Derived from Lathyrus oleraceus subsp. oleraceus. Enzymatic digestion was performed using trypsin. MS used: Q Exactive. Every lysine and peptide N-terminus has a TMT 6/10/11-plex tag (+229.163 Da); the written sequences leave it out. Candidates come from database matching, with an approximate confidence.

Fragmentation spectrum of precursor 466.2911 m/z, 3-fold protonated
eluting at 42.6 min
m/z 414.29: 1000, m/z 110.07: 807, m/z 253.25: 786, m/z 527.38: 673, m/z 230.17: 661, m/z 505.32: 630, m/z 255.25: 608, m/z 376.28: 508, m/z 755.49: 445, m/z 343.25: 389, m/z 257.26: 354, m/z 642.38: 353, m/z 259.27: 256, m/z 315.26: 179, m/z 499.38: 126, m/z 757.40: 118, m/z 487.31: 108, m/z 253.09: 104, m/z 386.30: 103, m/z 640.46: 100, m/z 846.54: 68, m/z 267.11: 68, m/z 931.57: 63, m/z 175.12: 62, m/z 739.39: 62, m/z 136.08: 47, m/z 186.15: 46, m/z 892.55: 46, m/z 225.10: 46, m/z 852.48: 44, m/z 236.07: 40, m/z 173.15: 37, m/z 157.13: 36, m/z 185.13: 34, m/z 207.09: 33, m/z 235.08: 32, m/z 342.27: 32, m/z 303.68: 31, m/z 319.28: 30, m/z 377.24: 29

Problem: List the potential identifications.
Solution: {"IAIIDHEK": 0.99}

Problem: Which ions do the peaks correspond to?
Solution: y1 = 376.28; y2 = 505.32; y3 = 642.38; y4 = 757.40; b1 = 343.25; b2 = 414.29; b3 = 527.38; b4 = 640.46; b5 = 755.49; b6 = 892.55; y2-H2O = 487.31; y4-H2O = 739.39; y5-H2O = 852.48; a1 = 315.26; a2 = 386.30; a3 = 499.38; int(AI-CO) = 157.13; int(AI) = 185.13; int(DH-CO) = 225.10; int(DH) = 253.09; int(HE) = 267.11; immonium H = 110.07; tag ion = 230.17

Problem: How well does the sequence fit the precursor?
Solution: Calc. m/z 466.2903, error +1.7 ppm.